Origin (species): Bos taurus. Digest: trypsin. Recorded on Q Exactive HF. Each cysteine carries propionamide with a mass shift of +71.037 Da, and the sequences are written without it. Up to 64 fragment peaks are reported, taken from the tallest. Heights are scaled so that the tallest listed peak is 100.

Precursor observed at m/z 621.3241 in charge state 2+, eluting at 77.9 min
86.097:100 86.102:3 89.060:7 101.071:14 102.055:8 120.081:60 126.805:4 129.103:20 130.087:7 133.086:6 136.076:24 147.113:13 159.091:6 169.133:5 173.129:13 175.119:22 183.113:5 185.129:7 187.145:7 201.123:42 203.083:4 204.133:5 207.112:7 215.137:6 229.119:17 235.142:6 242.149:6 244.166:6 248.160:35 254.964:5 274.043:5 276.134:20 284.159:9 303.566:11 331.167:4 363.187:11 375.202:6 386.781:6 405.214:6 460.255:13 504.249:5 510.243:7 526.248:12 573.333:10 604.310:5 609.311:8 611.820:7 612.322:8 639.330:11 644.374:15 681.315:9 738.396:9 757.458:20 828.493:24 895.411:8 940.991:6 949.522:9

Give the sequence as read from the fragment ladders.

The 2+ precursor at m/z 621.3241 corresponds to a neutral mass of 1240.634 Da.

y series, read from the C-terminus, beginning at water plus a proton (19.018):
y1 147.113: +128.095 = K
y2 248.160: +101.047 = T
y3 363.187: +115.027 = possibly D
y4 526.248: +163.061 = Y
y5 639.330: +113.082 = L/I
y6 738.396: +99.066 = V
Last y ion to MH+: 503.24 = an unassigned stretch

b ladder, read from the N-terminal end, beginning with a proton (1.007):
b2 229.119: +228.112 = a gap (could be D + L/I, or E + V, or M + P, in either order)
b4 504.249: +275.130 = a gap (could be F + Q, or K + M(+15.99), in either order)

Sequence with mass gaps: [228.112][275.130]VLY[115.027]TK. Any L could be I.

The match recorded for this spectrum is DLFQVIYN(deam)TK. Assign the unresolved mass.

228.112: DL, 228.111 by calculation
275.130: FQ, 275.127 by calculation
115.027: N(deam), 115.027 by calculation
Peptide mass: 1240.634 Da (calculated).

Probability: 99%
Matched peaks: imm L/I at 86.10, imm Q at 101.07, imm F at 120.08, y1-H2O at 129.10, y1-NH3 at 130.09, imm Y at 136.08, y1 at 147.11, a2 at 201.12, b2 at 229.12, y2 at 248.16, int(FQ) at 276.13, y3 at 363.19, int(FQV) at 375.20, b4 at 504.25, y4 at 526.25, prec-H2O^2 at 612.32, y5 at 639.33, y6 at 738.40